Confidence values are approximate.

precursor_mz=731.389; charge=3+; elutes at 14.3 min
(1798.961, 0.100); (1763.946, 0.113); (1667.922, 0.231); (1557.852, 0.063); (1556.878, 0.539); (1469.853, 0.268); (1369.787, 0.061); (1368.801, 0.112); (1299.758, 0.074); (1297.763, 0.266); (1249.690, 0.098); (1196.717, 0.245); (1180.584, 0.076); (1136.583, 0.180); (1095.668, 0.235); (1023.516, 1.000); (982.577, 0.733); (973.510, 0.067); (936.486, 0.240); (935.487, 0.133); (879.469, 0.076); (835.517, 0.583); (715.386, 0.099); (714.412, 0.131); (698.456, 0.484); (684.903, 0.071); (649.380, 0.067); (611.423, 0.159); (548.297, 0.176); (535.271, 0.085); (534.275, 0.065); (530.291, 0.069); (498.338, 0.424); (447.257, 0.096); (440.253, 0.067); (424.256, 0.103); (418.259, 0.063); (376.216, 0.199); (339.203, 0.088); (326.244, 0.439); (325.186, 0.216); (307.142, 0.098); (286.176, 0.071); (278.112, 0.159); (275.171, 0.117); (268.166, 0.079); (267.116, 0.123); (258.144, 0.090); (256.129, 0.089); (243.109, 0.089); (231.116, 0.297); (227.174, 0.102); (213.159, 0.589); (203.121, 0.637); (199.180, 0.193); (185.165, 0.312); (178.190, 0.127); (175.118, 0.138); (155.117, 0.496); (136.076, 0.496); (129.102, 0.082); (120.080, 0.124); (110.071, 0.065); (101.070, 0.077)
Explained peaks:
Imm-Q: 101.07
Imm-H: 110.07
Imm-F: 120.08
Imm-Y: 136.08
y1: 175.12
int. LL-CO: 199.18
a2: 203.12
int. LL: 227.17
b2: 231.12
int. NQ: 243.11
int. YN: 278.11
y7 2+: 418.26
y4: 498.34
y5: 611.42
y11 2+: 649.38
y12 2+: 684.90
y6: 698.46
y7: 835.52
y8: 982.58
y9: 1095.67
y10: 1196.72
y11: 1297.76
y12: 1368.80
y13: 1469.85
y14: 1556.88
y15-NH3: 1667.92
y16: 1798.96
Top hit: VMYNQSTATTLFHSLPLLR 99%
Modified residues: none
Calculated mass: 2191.1460 Da
Bond coverage: 14 of 18
Observed mass: 2191.145 Da
Residues the ladder does not order: V1-M2, N4-Q5, P16-L18

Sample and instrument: enzyme=trypsin. MS used: Orbitrap Fusion Lumos.